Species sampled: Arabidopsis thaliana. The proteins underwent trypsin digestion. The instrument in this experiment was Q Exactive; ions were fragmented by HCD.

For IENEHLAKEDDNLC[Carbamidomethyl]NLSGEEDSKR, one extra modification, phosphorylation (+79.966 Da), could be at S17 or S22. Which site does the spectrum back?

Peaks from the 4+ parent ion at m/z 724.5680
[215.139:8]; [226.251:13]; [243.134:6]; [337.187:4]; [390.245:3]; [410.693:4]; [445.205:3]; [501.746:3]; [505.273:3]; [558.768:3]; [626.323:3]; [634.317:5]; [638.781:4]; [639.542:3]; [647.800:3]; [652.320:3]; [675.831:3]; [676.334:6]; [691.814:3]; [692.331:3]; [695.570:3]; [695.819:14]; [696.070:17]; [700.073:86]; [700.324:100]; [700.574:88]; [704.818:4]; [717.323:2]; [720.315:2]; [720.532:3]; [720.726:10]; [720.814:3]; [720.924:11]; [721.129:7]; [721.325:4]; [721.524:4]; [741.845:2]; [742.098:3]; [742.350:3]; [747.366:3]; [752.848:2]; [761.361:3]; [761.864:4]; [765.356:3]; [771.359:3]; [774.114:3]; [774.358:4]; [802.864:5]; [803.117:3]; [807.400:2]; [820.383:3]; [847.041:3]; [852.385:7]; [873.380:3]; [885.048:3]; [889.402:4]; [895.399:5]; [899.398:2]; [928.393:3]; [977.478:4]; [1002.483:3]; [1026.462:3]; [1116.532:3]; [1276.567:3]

The modification is placed on S17, which gives IENEHLAKEDDNLC[Carbamidomethyl]NLS[Phospho]GEEDSKR. What is seen for y3 at 390.245, y7²⁺ at 410.693 and y5 at 634.317 fits S17 and does not fit S22.

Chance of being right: 99%
Ion assignments: 390.245 is y3 | 505.273 is y4 | 634.317 is y5 | 820.383 is y7 | 410.693 is y7²⁺ | 847.041 is y21³⁺ | 885.048 is y22³⁺ | 243.134 is b2 | 807.400 is b7 | 647.800 is b11²⁺ | 704.818 is b12²⁺ | 761.361 is b13²⁺ | 889.402 is y8-H3PO4 | 445.205 is y8-H3PO4²⁺ | 1002.483 is y9-H3PO4 | 501.746 is y9-H3PO4²⁺ | 1116.532 is y10-H3PO4 | 558.768 is y10-H3PO4²⁺ | 638.781 is y11-H3PO4²⁺ | 1276.567 is b11-H2O | 695.819 is b12-H2O²⁺ | 752.848 is b13-NH3²⁺ | 215.139 is a2 | 700.073 is precursor-H3PO4⁴⁺ | 720.315 is precursor-NH3⁴⁺ | 700.324 is precursor-H3PO4⁴⁺ isotope | 700.574 is precursor-H3PO4⁴⁺ 2nd isotope | 761.864 is b13²⁺ isotope